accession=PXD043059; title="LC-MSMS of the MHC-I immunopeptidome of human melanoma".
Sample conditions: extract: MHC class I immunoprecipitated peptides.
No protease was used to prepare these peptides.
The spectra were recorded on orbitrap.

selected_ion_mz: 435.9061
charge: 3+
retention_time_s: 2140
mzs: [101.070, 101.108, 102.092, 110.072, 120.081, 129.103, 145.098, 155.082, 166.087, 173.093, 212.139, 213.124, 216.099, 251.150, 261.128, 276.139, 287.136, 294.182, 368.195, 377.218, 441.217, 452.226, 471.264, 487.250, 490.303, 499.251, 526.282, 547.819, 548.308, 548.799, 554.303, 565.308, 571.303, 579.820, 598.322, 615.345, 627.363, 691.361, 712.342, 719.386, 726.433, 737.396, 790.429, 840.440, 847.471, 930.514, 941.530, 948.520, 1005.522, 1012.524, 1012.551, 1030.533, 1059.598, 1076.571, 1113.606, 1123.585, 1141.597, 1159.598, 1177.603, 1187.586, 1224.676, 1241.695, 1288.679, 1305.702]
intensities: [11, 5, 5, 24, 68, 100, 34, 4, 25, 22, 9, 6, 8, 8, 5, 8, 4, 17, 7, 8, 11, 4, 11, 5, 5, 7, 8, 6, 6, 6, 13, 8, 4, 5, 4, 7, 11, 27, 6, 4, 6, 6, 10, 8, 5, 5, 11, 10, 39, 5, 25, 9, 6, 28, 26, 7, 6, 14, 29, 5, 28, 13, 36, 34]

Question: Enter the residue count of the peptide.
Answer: Residue count: 11.

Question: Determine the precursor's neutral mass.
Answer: First m/z − 1.00728, then × 3: 1304.696 Da.

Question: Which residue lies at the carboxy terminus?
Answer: Phenylalanine (F)

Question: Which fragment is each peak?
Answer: imm Q 101.070; a1 101.108; imm H 110.072; imm F 120.081; TA-CO internal 145.098; TA-H2O internal 155.082; y1 166.087; TA internal 173.093; b2-H2O 212.139; b2-NH3 213.124; SQ internal 216.099; HL internal 251.150; LM(+15.99) internal 261.128; M(+15.99)K internal 276.139; ASQ internal 287.136; y2 294.182; b7-NH3²⁺ 368.195; y3-CH4SO 377.218; y3 441.217; SQVH internal 452.226; y4-CH4SO 490.303; b5-NH3 499.251; HLM(+15.99)K internal 526.282; y4 554.303; b6-NH3 598.322; b6 615.345; y5-CH4SO 627.363; y5 691.361; y6-CH4SO 726.433; y6 790.429; b8-H2O 847.471; y8 1005.522; b9 1012.524; y9 1076.571; y10-CH4SO 1113.606; b10-NH3 1123.585; y10-H2O 1159.598; y10 1177.603; prec 1305.702

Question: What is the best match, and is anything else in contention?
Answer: KTASQVHLM(+15.99)KF [almost certain, 99%]

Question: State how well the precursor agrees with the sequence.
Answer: Calculated m/z 435.9043 implies an error of +4.1 ppm.